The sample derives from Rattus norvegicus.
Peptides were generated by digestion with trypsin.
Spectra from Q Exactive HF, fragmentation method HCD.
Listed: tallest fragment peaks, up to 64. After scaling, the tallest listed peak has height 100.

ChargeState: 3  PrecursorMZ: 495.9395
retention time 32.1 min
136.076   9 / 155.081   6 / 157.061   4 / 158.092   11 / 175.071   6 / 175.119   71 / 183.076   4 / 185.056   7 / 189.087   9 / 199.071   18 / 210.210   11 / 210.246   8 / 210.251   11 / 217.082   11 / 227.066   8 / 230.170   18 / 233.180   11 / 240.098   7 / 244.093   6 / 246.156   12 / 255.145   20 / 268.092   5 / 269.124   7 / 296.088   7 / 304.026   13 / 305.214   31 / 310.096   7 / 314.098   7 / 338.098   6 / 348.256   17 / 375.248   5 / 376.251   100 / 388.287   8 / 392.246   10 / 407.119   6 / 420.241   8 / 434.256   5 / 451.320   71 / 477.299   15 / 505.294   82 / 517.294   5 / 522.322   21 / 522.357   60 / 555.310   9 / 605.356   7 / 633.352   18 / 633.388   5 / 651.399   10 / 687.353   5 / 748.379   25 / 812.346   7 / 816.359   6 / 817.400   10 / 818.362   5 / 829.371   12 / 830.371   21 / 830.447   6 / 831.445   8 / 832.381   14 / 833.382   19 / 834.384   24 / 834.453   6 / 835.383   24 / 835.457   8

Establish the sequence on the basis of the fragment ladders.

The precursor appears at m/z 495.9395 with charge 3+; its neutral mass is 1484.797 Da.

y series, C-terminal residue first, counted from water plus a proton (19.018):
y1 451.320: +432.302 = K(+304.21)
y2 522.357: +71.037 = A
y3 651.399: +129.042 = E
From: last y ion; to: whole peptide (MH+); difference: 834.40 = a stretch of undetermined residues

The b-ion series, read from the N-terminus, with a start of 1.007 (one proton):
b1 376.251: +375.244 = A with the terminal +304.21
b2 505.294: +129.043 = E
b3 633.352: +128.058 = Q
b4 748.379: +115.027 = D

b 748.379 plus y 651.399 differs from the neutral mass plus two protons by 87.03 = S

Peptide matched to the spectrum: [+304.2071]-AEQDSEAK[+304.2071], computed mass 1484.797 Da.

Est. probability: 99%
Labelled peaks: [(451.320, "y1"), (522.357, "y2"), (651.399, "y3"), (376.251, "b1"), (505.294, "b2"), (633.352, "b3"), (748.379, "b4"), (633.388, "y3-H2O"), (817.400, "b5-H2O"), (348.256, "a1"), (477.299, "a2"), (605.356, "a3"), (189.087, "int. SE-CO"), (199.071, "int. SE-H2O"), (217.082, "int. SE"), (244.093, "int. QD"), (305.214, "whole tag")]